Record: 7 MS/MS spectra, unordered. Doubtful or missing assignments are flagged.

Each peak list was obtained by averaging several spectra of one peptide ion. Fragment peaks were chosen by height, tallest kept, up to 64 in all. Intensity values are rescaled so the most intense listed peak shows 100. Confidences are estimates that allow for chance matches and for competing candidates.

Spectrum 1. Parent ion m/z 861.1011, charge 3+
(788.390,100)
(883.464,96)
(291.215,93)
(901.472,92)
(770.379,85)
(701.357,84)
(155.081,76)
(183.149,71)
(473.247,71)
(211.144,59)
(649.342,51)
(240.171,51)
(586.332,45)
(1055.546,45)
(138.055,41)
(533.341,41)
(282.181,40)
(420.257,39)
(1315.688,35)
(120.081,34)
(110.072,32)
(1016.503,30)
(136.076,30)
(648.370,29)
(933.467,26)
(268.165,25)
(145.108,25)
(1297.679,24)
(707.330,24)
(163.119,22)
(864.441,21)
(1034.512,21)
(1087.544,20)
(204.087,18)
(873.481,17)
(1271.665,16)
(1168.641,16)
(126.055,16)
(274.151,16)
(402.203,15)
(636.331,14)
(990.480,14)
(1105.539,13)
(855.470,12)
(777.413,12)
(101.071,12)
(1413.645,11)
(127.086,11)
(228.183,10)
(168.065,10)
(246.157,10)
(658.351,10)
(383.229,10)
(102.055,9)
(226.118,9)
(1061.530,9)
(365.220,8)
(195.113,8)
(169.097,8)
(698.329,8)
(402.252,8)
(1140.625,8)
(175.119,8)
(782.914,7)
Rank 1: [+144.1021]-EAGALDSLPGIPLATS[+79.9663]SEDLEK[+144.1021] (85%); [+144.1021]-EAGALDSLPGIPLATSS[+79.9663]EDLEK[+144.1021] (5%); [+144.1021]-EAGALDSLPGIPLAT[+79.9663]SSEDLEK[+144.1021] (5%)
Theoretical neutral mass: 2580.2815 Da
Protein match: Galanin peptides (Gal, P47212)
Peak identities, taking the likeliest candidate:
788.390  b7
883.464  b8-H2O
291.215  y1
901.472  b8
770.379  b7-H2O
701.357  b6
155.081  internal PG
183.149  internal LP-CO
473.247  b4
211.144  internal LP
586.332  b5
1055.546  b10
533.341  y3
282.181  internal PLA
420.257  y2
1315.688  y11-H3PO4
648.370  y4
933.467  y7-H3PO4
268.165  internal LPG
145.108  whole tag
707.330  y11++
864.441  y6
1034.512  y8-H3PO4
873.481  a8
1168.641  b11
274.151  b1
1105.539  y9-H3PO4
777.413  y5
127.086  internal PG-CO
246.157  a1
658.351  y11-H3PO4++
383.229  internal PLAT
102.055  imm. E
365.220  internal PGIP
698.329  y11-H2O++
402.252  y2-H2O
1140.625  a11

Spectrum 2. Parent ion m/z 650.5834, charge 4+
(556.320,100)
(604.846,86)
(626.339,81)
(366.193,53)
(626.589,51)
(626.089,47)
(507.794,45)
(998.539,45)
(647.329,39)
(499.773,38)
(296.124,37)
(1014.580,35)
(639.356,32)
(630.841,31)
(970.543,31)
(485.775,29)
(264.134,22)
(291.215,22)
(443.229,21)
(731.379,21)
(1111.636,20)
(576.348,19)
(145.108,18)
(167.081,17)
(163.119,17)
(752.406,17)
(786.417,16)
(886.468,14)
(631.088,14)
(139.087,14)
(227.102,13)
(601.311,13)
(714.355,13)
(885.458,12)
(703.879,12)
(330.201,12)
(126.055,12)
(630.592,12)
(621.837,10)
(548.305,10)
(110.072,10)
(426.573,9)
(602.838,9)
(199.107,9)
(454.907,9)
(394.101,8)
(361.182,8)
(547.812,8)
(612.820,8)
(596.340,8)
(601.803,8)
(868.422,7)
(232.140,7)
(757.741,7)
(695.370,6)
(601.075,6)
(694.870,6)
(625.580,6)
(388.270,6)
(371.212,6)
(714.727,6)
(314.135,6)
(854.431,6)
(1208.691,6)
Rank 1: [+144.1021]-SEVRDPGLPES[+79.9663]PPPGQRPSTK[+144.1021] (99%)
Theoretical neutral mass: 2598.3047 Da
Protein match: Pro-interleukin-16 (Il16, O54824)
Peak identities:
556.320  y9++
604.846  y10++
626.339  precursor-H3PO4++++ isotope
366.193  b5++
626.589  precursor-H3PO4++++ 2nd isotope
626.089  precursor-H3PO4++++
507.794  y8++
998.539  b8
647.329  b11-H3PO4++
499.773  b8++
1014.580  y8
639.356  y11-H3PO4++
970.543  a8
291.215  y1
443.229  b7++
731.379  b5
1111.636  y9
576.348  y4
145.108  whole tag
752.406  y13-H3PO4++
886.468  b7 isotope
227.102  internal PE
714.355  b5-NH3
885.458  b7
703.879  y12-H3PO4++
548.305  b9++
199.107  internal PE-CO
394.101  internal PES[+79.9663]
361.182  b2
547.812  y9-NH3++
612.820  b10++
596.340  y10-NH3++
868.422  b7-NH3
232.140  b1
371.212  y9+++
1208.691  y10

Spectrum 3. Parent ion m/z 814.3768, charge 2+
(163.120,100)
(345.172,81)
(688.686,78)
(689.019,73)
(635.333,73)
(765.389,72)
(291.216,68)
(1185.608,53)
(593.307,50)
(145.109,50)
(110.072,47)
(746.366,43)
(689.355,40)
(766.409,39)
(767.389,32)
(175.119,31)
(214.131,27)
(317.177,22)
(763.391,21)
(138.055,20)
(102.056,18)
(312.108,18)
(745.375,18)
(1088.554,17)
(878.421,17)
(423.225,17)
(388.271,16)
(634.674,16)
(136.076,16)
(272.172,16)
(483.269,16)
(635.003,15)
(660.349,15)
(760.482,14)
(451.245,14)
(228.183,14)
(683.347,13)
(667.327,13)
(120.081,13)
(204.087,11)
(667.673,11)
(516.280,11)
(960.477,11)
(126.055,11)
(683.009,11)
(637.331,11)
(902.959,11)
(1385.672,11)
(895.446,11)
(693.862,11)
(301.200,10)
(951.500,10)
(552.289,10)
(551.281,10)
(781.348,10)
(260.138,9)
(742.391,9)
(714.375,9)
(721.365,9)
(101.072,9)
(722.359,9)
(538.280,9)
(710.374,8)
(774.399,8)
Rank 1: [+144.1021]-S[+79.9663]MPPLDQPSC[+57.0215]K[+144.1021] (99%)
Theoretical neutral mass: 1626.7391 Da
Protein match: Endophilin-A2 (Sh3gl1, Q62419)
Peak identities:
345.172  b2-H3PO4
635.333  y4
765.389  precursor-H3PO4++
291.216  y1
1185.608  y9
593.307  y9++
145.109  whole tag
746.366  y5-NH3
767.389  b6-H3PO4
763.391  y5
312.108  b1
745.375  y5-H2O
1088.554  y8
878.421  y6
423.225  internal PPLD
451.245  y2
895.446  b7-H3PO4
551.281  internal PPLDQ
101.072  imm. Q
538.280  y3

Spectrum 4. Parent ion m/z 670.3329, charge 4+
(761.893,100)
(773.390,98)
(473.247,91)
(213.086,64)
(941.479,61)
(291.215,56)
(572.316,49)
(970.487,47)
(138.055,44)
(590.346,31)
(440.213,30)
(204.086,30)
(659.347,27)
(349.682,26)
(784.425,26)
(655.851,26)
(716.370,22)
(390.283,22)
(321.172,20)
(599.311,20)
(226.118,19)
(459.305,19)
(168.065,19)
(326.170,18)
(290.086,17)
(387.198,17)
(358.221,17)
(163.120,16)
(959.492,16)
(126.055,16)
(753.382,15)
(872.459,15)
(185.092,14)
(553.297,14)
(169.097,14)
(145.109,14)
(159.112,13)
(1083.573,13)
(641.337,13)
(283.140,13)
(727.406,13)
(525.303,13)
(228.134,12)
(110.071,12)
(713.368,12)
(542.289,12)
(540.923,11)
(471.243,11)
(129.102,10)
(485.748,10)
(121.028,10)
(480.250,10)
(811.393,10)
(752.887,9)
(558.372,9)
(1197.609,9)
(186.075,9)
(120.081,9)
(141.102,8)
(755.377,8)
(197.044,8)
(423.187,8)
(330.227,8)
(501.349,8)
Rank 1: [+144.1021]-GGVDVSGGVSVPDINLGEGHMS[+79.9663]VK[+144.1021] (99%)
Theoretical neutral mass: 2677.3026 Da
Peak identities:
761.893  y13-H3PO4++
773.390  b8
473.247  b4
213.086  internal PD
941.479  b10-H2O
291.215  y1
572.316  b5
970.487  y8-H3PO4
590.346  y4-H3PO4
440.213  internal PDIN
659.347  b6
784.425  y6-H3PO4
655.851  y11-H3PO4++
716.370  b7
390.283  y2
599.311  y10-H3PO4++
459.305  y3-H3PO4
326.170  internal PDI
358.221  b3
959.492  b10
872.459  b9
185.092  internal PD-CO
553.297  internal PDINL
145.109  whole tag
1083.573  y9-H3PO4
641.337  b6-H2O
727.406  y5-H3PO4
228.134  internal IN
110.071  imm. H
713.368  y12-H3PO4++
542.289  y9-H3PO4++
540.923  y13+++
485.748  y8-H3PO4++
1197.609  y10-H3PO4
755.377  b8-H2O
330.227  a3

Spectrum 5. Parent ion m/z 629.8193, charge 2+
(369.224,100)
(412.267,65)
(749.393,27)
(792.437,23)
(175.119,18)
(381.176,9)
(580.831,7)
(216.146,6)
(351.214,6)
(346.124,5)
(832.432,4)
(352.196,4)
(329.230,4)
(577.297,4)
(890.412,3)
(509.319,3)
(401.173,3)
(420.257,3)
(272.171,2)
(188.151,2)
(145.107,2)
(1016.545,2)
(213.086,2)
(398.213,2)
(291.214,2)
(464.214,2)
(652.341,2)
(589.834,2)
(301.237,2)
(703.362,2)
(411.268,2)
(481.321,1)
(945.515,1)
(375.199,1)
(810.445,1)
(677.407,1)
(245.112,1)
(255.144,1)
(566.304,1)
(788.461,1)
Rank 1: [+144.1021]-ALT[+79.9663]PPADPPR (99%)
Theoretical neutral mass: 1257.6240 Da
Protein match: PDZ and LIM domain protein 7 (Pdlim7, Q3TJD7)
Peak identities:
369.224  y3
412.267  b3-H3PO4
749.393  y7
792.437  b7-H3PO4
175.119  y1
381.176  internal PPAD
580.831  precursor-H3PO4++
216.146  b1
351.214  y3-H2O
832.432  y8-H3PO4
352.196  y3-NH3
329.230  b2
890.412  b7
509.319  b4-H3PO4
272.171  y2
188.151  a1
145.107  whole tag
213.086  internal DP
652.341  y6
301.237  a2
945.515  y9-H3PO4
375.199  y7++
677.407  b6-H3PO4
255.144  y2-NH3

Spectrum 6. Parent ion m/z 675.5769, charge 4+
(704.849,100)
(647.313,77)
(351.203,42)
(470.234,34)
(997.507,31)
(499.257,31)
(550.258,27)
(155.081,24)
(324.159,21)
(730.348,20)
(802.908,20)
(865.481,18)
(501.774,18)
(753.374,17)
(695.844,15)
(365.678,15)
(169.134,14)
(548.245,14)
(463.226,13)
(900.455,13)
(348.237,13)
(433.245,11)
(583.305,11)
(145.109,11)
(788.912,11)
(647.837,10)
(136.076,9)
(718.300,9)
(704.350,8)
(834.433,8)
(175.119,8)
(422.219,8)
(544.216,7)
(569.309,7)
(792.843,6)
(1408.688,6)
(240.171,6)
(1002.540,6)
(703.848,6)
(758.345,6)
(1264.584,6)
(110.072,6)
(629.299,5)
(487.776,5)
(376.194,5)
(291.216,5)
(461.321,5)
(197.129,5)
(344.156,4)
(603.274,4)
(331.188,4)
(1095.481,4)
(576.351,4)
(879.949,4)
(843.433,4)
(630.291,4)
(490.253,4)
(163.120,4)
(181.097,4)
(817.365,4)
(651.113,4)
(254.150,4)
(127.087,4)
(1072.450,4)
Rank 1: [+144.1021]-WFK[+144.1021]DHYQDPVPGIT[+79.9663]PSSSNR (99%)
Theoretical neutral mass: 2698.2785 Da
Protein match: Transcription elongation factor SPT6 (Supt6h, Q62383)
Peak identities:
704.849  b8++
647.313  y6
351.203  internal PVPG
470.234  b8+++
997.507  y10-H3PO4
499.257  y10-H3PO4++
550.258  y5
155.081  internal PG
324.159  y6++
730.348  y7-H3PO4
802.908  b10++
865.481  b4
501.774  b5++
753.374  b9++
695.844  b8-H2O++
365.678  y7-H3PO4++
169.134  internal PV-CO
548.245  y10++
463.226  y4
900.455  y9-H3PO4
433.245  b4++
583.305  b6++
145.109  whole tag
136.076  imm. Y
175.119  y1
422.219  y8-H3PO4++
544.216  internal DHYQ
1408.688  b8
1002.540  b5
110.072  imm. H
629.299  y6-H2O
376.194  y3
197.129  internal PV
331.188  b1
1095.481  y10
879.949  b12++
843.433  y8-H3PO4
254.150  internal VPG
127.087  internal PG-CO

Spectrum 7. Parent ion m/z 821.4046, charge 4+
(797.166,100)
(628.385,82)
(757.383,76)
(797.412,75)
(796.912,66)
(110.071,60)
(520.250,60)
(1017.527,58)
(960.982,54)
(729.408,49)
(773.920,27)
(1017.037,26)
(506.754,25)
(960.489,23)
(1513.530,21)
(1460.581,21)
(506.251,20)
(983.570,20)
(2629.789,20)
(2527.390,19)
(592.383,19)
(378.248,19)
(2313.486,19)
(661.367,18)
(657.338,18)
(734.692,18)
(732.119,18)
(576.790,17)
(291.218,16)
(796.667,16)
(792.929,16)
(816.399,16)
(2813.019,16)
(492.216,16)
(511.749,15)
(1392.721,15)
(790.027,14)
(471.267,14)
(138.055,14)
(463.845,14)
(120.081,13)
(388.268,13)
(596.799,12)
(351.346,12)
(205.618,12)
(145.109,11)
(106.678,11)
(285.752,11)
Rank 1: [+144.1021]-SGS[+79.9663]LESQSHLLSEMDSDK[+144.1021]PFFTLSK[+144.1021] (50%); [+144.1021]-S[+79.9663]GSLESQSHLLSEMDSDK[+144.1021]PFFTLSK[+144.1021] (25%); [+144.1021]-SGSLES[+79.9663]QSHLLSEMDSDK[+144.1021]PFFTLSK[+144.1021] (15%); something else (10%)
Protein match: FERM domain-containing protein 4B (Frmd4b, Q920B0)
Peak identities, taking the likeliest candidate:
797.166  precursor-H3PO4++++ isotope
628.385  y8++
797.412  precursor-H3PO4++++ 2nd isotope
796.912  precursor-H3PO4++++
110.071  imm. H
520.250  b9-H3PO4++
1017.527  y15++ isotope
729.408  y10++
1017.037  y15++
960.489  y14++
983.570  y7
592.383  y4
378.248  y2
576.790  b10-H3PO4++
291.218  y1
471.267  b4-H3PO4
120.081  imm. F
145.109  whole tag

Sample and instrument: organism=Mus musculus. The experiment used HCD for fragmentation.